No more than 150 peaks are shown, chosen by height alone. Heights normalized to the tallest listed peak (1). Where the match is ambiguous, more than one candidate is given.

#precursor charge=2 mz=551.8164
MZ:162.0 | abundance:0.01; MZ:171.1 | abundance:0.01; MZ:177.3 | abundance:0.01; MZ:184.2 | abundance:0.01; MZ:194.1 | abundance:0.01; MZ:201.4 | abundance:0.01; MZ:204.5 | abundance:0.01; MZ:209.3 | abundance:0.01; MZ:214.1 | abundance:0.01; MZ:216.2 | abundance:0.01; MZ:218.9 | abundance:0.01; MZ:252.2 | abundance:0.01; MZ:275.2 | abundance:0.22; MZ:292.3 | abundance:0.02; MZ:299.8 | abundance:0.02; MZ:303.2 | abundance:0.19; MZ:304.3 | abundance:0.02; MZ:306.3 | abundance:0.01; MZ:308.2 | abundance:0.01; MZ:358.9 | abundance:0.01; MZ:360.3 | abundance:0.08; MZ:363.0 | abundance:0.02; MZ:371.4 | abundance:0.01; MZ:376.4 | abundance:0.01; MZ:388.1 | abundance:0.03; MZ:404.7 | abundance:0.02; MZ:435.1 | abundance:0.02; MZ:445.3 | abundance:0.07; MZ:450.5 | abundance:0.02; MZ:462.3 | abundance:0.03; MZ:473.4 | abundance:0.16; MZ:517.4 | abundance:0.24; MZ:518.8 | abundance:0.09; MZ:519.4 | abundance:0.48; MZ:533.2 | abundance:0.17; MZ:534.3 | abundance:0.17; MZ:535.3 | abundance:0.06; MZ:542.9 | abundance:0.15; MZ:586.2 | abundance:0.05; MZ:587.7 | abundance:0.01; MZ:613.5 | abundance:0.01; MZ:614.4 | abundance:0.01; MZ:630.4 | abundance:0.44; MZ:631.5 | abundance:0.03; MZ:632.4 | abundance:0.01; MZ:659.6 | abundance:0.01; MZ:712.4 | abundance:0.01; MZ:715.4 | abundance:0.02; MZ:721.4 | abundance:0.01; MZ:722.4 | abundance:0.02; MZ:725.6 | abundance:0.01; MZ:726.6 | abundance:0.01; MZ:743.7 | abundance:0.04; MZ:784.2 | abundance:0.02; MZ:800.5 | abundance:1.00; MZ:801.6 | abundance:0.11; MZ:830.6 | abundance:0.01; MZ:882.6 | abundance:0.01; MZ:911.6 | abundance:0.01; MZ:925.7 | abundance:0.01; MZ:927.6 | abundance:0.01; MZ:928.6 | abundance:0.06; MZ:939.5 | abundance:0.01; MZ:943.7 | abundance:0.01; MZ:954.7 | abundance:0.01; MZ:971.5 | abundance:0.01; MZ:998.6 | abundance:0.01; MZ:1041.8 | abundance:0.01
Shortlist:
1. [Delta:H(2)C(2)]-YLGLLENVR (fairly high)
Mods: an acetaldehyde adduct on the N-terminus
Matched intensity: 67%
Bonds covered: 6 of 8
Observed mass: 1101.618 Da
Order taken from the database: Y1-L2, N7-V8
Fragment matches: 275.2 (a2), 303.2 (b2), 360.3 (b3), 388.1 (y3), 445.3 (a4), 473.4 (b4), 517.4 (y4), 542.9 (precursor-H2O++), 586.2 (b5), 630.4 (y5), 631.5 (y5 isotope), 715.4 (b6), 743.7 (y6), 800.5 (y7), 801.6 (y7 isotope), 928.6 (b8)

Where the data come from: Sampled organism(s): Homo sapiens. Sample details: strain: MCF-7; material: cells; extract: immunoprecipitate, in-gel trypsin digest. Proteolysis was carried out with trypsin. Fragment tolerance: 0.5 m/z.